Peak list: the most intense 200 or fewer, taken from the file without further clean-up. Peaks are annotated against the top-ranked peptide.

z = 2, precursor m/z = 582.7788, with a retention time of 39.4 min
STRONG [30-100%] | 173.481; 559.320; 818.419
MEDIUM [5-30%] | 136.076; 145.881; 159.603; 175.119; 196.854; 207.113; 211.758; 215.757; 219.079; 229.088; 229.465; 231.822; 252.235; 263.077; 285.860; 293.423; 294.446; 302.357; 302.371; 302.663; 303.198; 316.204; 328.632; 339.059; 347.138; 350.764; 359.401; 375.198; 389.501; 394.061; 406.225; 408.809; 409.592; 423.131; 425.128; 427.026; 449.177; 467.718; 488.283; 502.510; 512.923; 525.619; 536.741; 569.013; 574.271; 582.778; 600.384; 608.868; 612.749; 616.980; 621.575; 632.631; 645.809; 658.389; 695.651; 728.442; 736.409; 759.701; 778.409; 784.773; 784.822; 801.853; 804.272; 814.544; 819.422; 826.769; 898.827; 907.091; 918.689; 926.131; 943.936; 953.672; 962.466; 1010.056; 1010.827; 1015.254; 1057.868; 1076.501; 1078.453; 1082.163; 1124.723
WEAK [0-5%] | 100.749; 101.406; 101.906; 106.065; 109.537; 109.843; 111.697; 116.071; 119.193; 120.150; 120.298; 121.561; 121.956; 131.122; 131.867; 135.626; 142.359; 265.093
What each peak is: y1 +R = 175.119, y3 +AE = 375.198, y4 +L = 488.283, y5 +A = 559.320, y6 +V = 658.389, y7 +C(cam) = 818.419, b4 = 347.138, precursor-17^2 = 574.271, precursor^2 = 582.778, y7 isotope = 819.422
ID: AAGM(ox)C(cam)VALAER (confident, 99%)
Mods: oxidation on M4 and carbamidomethylation on C5; Mass error: +0.3 ppm; Explained intensity: 18%; Backbone bonds with an ion: 6 of 10; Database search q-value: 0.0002; Source protein: Nucleoside phosphorylase domain-containing protein (CHLRE_08g363300v5, A0A2K3DGN8); Residues: 353-363; Organism: Chlamydomonas reinhardtii; Stretches of unproven order: A1-M4, A9-E10

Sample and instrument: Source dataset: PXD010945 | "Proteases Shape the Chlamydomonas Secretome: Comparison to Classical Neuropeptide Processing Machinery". Source species: Chlamydomonas reinhardtii. Sample details: material: soluble secretome of mating gametes; extract: SDS-PAGE gel slice, tryptic digest. Proteins were digested with trypsin. MS2 spectra: HCD, acquired on Orbitrap Fusion.